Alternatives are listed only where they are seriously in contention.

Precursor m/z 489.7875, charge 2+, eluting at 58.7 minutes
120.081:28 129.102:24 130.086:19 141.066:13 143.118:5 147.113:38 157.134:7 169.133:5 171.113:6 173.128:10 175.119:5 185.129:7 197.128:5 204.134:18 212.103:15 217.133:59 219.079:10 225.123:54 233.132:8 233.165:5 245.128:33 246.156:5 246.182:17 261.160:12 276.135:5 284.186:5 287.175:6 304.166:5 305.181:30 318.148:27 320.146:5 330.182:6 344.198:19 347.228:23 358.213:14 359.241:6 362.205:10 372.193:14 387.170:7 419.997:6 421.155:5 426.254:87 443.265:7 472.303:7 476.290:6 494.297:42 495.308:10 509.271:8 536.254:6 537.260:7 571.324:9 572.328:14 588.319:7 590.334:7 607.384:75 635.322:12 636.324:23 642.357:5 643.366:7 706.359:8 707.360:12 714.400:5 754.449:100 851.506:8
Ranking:
* [Formyl]-VPFLFTVK (0.85)
* something unlisted (0.15)
PTMs: formylation on the N-terminus
Chemical formula: C50H75N9O11
Calculated mass: 977.5586 Da
Precursor mass error: +1.9 ppm
Intensity explained: 65%
Backbone bonds with an ion: 7 of 7
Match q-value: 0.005
Ions assigned: 120.081 (imm F); 129.102 (y_1-H2O+); 130.086 (y_1-NH3+); 147.113 (y_1+); 197.128 (a_2+); 217.133 (internal-PF-CO); 225.123 (b_2+); 233.165 (internal-FL-CO); 245.128 (internal-PF); 246.182 (y_2+); 261.160 (internal-FL); 344.198 (a_3+); 347.228 (y_3+); 358.213 (internal-PFL); 362.205 (internal-LFT); 372.193 (b_3+); 426.254 (y_7++); 476.290 (y_4-H2O+); 494.297 (y_4+); 607.384 (y_5+); 754.449 (y_6+); 851.506 (y_7+)

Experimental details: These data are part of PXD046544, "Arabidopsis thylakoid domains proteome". The sample analysed here came from Arabidopsis thaliana. Experimental condition: strain: Col-0; genotype: wild type; material: thylakoid grana fraction. Proteolysis: trypsin. Spectra were acquired by HCD fragmentation; the instrument was Q Exactive.